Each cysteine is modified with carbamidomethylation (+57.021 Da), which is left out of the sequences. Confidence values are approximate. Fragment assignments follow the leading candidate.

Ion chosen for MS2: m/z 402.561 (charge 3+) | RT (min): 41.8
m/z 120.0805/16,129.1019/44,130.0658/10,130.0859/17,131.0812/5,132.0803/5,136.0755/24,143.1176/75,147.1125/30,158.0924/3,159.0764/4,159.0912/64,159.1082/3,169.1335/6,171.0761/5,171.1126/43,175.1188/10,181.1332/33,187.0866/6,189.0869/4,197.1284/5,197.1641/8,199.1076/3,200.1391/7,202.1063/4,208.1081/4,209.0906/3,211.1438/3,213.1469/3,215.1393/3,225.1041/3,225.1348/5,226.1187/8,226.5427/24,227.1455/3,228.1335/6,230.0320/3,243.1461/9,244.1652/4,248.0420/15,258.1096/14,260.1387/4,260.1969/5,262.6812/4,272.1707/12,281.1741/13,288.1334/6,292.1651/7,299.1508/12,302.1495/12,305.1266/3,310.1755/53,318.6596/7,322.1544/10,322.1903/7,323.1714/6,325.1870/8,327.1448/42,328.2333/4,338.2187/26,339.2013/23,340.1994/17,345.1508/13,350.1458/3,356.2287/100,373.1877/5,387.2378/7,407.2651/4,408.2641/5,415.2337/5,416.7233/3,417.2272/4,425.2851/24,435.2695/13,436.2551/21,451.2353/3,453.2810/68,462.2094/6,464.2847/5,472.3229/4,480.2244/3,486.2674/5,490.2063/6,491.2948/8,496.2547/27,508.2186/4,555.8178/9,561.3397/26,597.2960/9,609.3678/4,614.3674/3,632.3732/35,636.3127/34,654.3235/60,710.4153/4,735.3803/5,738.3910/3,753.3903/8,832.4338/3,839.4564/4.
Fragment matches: 147.1125 -> y1 +K, 310.1755 -> y2 +Y, 496.2547 -> y3 +W, 597.2960 -> y4 +T, 299.1508 -> y4++, 654.3235 -> y5 +G, 753.3903 -> y6 +V, 243.1461 -> b2 +KN, 356.2287 -> b3 +L, 453.2810 -> b4 +P, 227.1455 -> b4++, 609.3678 -> b6 +VG, 710.4153 -> b7 +T, 129.1019 -> y1-H2O, 130.0859 -> y1-NH3, 292.1651 -> y2-H2O, 636.3127 -> y5-H2O, 318.6596 -> y5-H2O++, 735.3803 -> y6-H2O, 832.4338 -> y7-H2O, 416.7233 -> y7-H2O++, 225.1348 -> b2-H2O, 226.1187 -> b2-NH3, 338.2187 -> b3-H2O, 339.2013 -> b3-NH3, 435.2695 -> b4-H2O, 436.2551 -> b4-NH3, 328.2333 -> a3, 425.2851 -> a4, 131.0812 -> GT-CO internal, 159.0764 -> GT internal, 169.1335 -> PV-CO internal, 197.1284 -> PV internal, 200.1391 -> NL-CO internal, 211.1438 -> LP internal, 228.1335 -> NL internal, 260.1387 -> TW-CO internal, 288.1334 -> TW internal, 325.1870 -> NLP internal, 508.2186 -> GTWY internal, 136.0755 -> immonium Y, 159.0912 -> immonium W
Hits:
* KNLPVGTWYK [near certain, 99%]
Chemical formula: C58H88N14O14
Calculated mass: 1204.6604 Da
Share of listed intensity explained: 56%
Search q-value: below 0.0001
Protein: ABC-type dipeptide transport system, periplasmic component (Ferpe_0409, H9UAK6)
Residues: 266-275
Taxon: Fervidobacterium pennivorans
Neutral mass: 1204.661 Da

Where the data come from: Sample source (organism): Fervidobacterium pennivorans DSM 9078. Peptides were produced with trypsin as the protease. Instrument used: Orbitrap Exploris 480.